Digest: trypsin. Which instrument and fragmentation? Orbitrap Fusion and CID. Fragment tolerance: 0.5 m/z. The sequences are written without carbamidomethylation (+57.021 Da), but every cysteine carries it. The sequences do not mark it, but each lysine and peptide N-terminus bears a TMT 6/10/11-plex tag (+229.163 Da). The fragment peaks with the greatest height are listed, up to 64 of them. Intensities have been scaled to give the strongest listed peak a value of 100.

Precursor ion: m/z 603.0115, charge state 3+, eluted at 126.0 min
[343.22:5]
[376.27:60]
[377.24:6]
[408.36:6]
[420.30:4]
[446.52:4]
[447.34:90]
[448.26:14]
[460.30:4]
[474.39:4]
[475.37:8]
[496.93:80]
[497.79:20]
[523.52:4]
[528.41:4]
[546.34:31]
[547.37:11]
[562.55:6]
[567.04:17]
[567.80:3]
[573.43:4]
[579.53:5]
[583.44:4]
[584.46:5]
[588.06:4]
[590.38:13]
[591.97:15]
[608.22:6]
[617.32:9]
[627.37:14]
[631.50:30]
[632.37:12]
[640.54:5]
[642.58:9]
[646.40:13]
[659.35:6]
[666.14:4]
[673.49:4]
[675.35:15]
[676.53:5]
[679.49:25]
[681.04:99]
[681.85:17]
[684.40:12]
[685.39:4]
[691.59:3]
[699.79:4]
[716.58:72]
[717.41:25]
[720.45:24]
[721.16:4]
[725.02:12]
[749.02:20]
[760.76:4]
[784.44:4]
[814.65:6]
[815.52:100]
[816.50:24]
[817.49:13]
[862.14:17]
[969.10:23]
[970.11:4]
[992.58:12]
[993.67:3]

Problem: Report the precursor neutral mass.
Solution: (m/z − 1.00728) × 3 = 1806.013 Da.

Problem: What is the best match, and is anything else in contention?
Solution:
  INNLMPGYEVAK	firm

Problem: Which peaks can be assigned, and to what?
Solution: b1 = 343.22 | y1 = 376.27 | y1 iso1 = 377.24 | y2 = 447.34 | y7^2 = 496.93 | y3-H2O = 528.41 | y3 = 546.34 | y3 iso1 = 547.37 | y8^2 = 562.55 | b8^2 = 567.04 | b9^2 = 631.50 | y4 = 675.35 | y4 iso1 = 676.53 | b10^2 = 681.04 | b4 = 684.40 | b4 iso1 = 685.39 | b11^2 = 716.58 | b5 = 815.52 | b5 iso1 = 816.50 | y7 = 992.58 | y7 iso1 = 993.67

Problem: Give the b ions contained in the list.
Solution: b1, b4, b5, b8, b9, b10 and b11.